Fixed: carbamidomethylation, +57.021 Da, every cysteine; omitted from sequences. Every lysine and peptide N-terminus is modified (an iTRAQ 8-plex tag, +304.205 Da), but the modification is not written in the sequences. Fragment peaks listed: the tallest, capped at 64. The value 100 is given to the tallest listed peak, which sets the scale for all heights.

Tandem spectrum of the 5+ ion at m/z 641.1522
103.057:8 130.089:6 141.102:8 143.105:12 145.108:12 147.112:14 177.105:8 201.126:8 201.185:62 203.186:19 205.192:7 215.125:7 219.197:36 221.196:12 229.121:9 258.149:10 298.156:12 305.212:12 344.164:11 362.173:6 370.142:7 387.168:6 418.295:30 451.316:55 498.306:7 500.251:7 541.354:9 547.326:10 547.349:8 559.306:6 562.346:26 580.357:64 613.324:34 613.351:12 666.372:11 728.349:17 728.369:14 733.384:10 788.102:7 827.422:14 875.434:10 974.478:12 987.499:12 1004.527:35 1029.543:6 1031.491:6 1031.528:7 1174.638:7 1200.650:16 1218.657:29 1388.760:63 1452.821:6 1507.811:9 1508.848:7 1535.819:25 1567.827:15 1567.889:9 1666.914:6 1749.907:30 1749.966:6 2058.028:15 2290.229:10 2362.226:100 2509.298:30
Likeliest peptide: LEGERDITLGFVDLLRDDFIEK, probability 99%
Molecular formula: C130[13C]14H233N35[15N]2O44; Precursor mass error: -9.2 ppm; Intensity explained: 54%; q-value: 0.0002; Measured neutral mass: 3200.725 Da; Stretches of unproven order: G3-E4, R5-D6, L14-D18
Labelled peaks: cleaved tag (305.212) | b1 (418.295) | y1 (451.316) | b2 (547.349) | b7^2 (559.306) | y2-18 (562.346) | y2 (580.357) | b9^2 (666.372) | b4 (733.384) | b18^3 (788.102) | b6-17 (987.499) | b6 (1004.527) | b8-18 (1200.650) | b8 (1218.657) | b10 (1388.760) | y9 (1452.821) | b11 (1535.819) | y10 (1567.889) | y11 (1666.914) | b13 (1749.907) | b18 (2362.226) | b19 (2509.298)

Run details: Sample organism: Arachis hypogaea. The peptides result from digestion with trypsin. Acquisition instrument: TripleTOF 5600.